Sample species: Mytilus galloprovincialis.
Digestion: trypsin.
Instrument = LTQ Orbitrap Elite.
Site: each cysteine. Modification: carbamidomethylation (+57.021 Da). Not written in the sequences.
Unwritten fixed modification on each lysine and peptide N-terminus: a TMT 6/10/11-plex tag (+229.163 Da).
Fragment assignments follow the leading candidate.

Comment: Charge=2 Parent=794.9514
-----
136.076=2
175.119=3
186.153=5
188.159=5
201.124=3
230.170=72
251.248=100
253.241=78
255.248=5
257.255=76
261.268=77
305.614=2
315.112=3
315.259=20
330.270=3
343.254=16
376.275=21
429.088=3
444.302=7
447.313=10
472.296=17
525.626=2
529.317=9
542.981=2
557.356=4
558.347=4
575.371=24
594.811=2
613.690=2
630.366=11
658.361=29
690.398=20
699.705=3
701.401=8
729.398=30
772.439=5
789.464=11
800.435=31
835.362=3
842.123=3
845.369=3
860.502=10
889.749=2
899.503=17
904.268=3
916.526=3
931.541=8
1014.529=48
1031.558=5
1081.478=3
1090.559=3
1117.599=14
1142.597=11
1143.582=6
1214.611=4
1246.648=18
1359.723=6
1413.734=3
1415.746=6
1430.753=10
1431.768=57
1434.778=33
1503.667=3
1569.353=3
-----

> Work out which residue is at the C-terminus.
It is lysine (K).

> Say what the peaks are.
y1 +K	376.275
y2 +A	447.313
y3 +Q	575.371
y4 +D	690.398
y5 +V	789.464
y6 +A	860.502
y7 +A	931.541
y9 +GE	1117.599
y10 +E	1246.648
b1 +I	343.254
b2 +E	472.296
b3 +G	529.317
b4 +E	658.361
b5 +A	729.398
b6 +A	800.435
b7 +V	899.503
b8 +D	1014.529
b9 +Q	1142.597
y3-NH3	558.347
y5-NH3	772.439
a1	315.259
a2	444.302
a4	630.366
a5	701.401
intact tag	230.170

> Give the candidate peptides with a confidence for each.
IEGEAAVDQAK (confidence 99%)